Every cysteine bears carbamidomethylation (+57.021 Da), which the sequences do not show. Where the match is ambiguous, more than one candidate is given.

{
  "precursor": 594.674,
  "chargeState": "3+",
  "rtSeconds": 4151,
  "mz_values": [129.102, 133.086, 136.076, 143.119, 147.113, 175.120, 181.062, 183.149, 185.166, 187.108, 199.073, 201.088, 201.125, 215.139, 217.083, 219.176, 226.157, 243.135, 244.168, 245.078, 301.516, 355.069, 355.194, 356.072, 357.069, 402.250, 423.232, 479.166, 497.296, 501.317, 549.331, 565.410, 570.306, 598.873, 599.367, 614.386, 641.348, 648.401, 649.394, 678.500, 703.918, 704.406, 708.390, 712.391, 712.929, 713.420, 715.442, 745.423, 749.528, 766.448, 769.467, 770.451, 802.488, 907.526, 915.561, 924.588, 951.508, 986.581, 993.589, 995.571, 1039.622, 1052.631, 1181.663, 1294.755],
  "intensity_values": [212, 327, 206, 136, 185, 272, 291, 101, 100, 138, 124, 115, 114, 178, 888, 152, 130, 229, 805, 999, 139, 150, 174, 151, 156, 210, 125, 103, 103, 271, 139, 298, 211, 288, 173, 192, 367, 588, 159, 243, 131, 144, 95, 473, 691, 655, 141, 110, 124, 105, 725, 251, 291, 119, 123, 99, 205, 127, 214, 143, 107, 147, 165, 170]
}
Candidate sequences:
1. DELEVVLK[Dimethyl]DVLQEPK	very likely, 85%
2. other	long shot, 15%
Modified residues: dimethylation on K8; Matched intensity: 47%; Neutral mass: 1781.000 Da
Fragment matches:
129.102 y1-H2O
147.113 y1
187.108 y3++
215.139 internal-EL-CO
217.083 a2
226.157 y2-H2O
243.135 internal-EL
244.168 y2
245.078 b2
355.194 y3-H2O
549.331 y9++
598.873 y10++
648.401 y11++
703.918 y12-H2O++
704.406 y12-NH3++
712.929 y12++
713.420 y6
769.467 y13++

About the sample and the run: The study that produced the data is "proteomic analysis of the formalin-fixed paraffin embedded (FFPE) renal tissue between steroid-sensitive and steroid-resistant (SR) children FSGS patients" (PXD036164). Species sampled: Homo sapiens. Sample details: material: kidney biopsy, formalin-fixed paraffin-embedded; clinical group: focal segmental glomerulosclerosis (children). Cleavage enzyme: trypsin. The fragmentation method was HCD, and the measurements were made on Q Exactive HF.